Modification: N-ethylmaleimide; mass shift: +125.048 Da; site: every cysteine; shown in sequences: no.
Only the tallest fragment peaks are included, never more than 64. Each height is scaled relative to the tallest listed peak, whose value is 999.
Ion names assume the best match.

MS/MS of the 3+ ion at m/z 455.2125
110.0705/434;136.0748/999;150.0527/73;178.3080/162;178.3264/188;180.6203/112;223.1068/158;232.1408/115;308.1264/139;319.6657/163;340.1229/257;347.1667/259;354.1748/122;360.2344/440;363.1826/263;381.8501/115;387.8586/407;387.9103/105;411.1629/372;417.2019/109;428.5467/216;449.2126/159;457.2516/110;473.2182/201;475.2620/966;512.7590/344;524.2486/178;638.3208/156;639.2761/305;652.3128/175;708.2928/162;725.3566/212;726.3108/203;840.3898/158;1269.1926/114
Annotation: y3 +GRK = 360.2344 | y3++ = 180.6203 | y4 +D = 475.2620 | y5 +Y = 638.3208 | y5++ = 319.6657 | y6 +S = 725.3566 | y6++ = 363.1826 | y7 +D = 840.3898 | y9++ +AL = 512.7590 | y10+++ +H = 387.8586 | b3 +DSH = 340.1229 | b4 +A = 411.1629 | b5 +L = 524.2486 | b6 +D = 639.2761 | b7 +S = 726.3108 | y4-H2O = 457.2516 | y6-H2O++ = 354.1748 | b7-H2O = 708.2928 | precursor-H2O+++ = 449.2126 | immonium H = 110.0705 | immonium Y = 136.0748
Peptide call: DSHALDSYDGRK
Confidence: confident, 99%
Theoretical neutral mass: 1362.6164 Da | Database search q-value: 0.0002 | Order taken from the database: D1-S2, G10-K12

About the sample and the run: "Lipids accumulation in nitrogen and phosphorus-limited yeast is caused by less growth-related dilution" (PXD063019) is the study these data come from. The study's record names Yarrowia lipolytica and Rhodotorula toruloides. Experimental condition: strain: IFO0880; material: cells; method: label-free data-dependent acquisition, Orbitrap Fusion Lumos. The protein sample was treated with trypsin for digestion. Which fragmentation method? HCD.